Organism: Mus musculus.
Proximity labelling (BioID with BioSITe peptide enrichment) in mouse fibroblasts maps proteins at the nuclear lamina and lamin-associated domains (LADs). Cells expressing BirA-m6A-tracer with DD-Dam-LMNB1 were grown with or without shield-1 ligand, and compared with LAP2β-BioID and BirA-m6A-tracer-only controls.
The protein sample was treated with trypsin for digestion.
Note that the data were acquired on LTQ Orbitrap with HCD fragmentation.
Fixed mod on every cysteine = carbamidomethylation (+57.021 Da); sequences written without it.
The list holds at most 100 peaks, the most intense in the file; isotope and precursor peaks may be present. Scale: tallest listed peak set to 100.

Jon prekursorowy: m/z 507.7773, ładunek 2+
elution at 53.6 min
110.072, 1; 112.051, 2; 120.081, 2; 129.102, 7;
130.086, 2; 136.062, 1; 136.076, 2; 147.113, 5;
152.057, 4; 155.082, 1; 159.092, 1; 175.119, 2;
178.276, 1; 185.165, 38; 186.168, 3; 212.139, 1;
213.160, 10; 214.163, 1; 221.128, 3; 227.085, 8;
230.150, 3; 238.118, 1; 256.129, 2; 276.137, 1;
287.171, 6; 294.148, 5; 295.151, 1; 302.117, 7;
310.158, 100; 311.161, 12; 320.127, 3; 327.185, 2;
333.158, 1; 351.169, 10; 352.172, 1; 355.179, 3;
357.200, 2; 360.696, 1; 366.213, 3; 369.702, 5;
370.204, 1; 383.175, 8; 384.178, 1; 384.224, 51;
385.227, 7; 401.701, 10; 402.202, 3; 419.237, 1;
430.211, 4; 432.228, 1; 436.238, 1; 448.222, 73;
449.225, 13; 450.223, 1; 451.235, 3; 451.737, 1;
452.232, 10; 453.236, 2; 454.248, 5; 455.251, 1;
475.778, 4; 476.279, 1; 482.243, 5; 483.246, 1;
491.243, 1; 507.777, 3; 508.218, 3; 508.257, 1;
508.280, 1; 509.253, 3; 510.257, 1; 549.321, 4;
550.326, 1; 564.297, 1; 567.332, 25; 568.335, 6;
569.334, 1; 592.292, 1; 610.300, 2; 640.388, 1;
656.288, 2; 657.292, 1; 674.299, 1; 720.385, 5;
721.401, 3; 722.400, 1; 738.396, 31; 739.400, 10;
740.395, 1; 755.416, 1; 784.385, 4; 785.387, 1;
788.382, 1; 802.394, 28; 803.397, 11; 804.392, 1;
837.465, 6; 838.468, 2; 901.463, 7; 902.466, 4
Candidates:
#1 IVK[+226.0776]PGM[+15.9949]K: high, 90%
Calculated mass: 1013.5402 Da | Precursor error: -0.1 ppm | Bond coverage: 6 of 6 | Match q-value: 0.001 | Protein: Nucleoprotein TPR (Tpr, F6ZDS4) | Neutral mass: 1013.540 Da | Order not shown by the fragments: none
Peak identities: 147.113: y1, 294.148: y2, 351.169: y3, 448.222: y4, 802.394: y5, 401.701: y5++, 901.463: y6, 451.235: y6++, 213.160: b2, 567.332: b3, 721.401: b5, 129.102: y1-H2O, 130.086: y1-NH3, 230.150: y2-CH4SO, 276.137: y2-H2O, 287.171: y3-CH4SO, 333.158: y3-H2O, 384.224: y4-CH4SO, 430.211: y4-H2O, 738.396: y5-CH4SO, 369.702: y5-CH4SO++, 837.465: y6-CH4SO, 419.237: y6-CH4SO++, 549.321: b3-H2O, 185.165: a2, 475.778: parent-CH4SO++, 507.777: parent++, 155.082: PG internal, 302.117: PGM[+15.9949] internal, 452.232: K[+226.0776]P internal, 454.248: VK[+226.0776] internal, 509.253: K[+226.0776]PG internal, 656.288: K[+226.0776]PGM[+15.9949] internal, 186.168: a2 13C, 214.163: b2 13C, 295.151: y2 13C, 352.172: y3 13C, 370.204: y5-CH4SO++ 13C, 385.227: y4-CH4SO 13C, 402.202: y5++ 13C, 449.225: y4 13C, 451.737: y6++ 13C, 453.236: K[+226.0776]P internal 13C, 455.251: VK[+226.0776] internal 13C, 476.279: parent-CH4SO++ 13C, 508.280: parent++ 13C, 510.257: K[+226.0776]PG internal 13C, 550.326: b3-H2O 13C, 568.335: b3 13C, 569.334: b3 13C2, 657.292: K[+226.0776]PGM[+15.9949] internal 13C, 722.400: b5 13C, 739.400: y5-CH4SO 13C, 803.397: y5 13C, 838.468: y6-CH4SO 13C, 902.466: y6 13C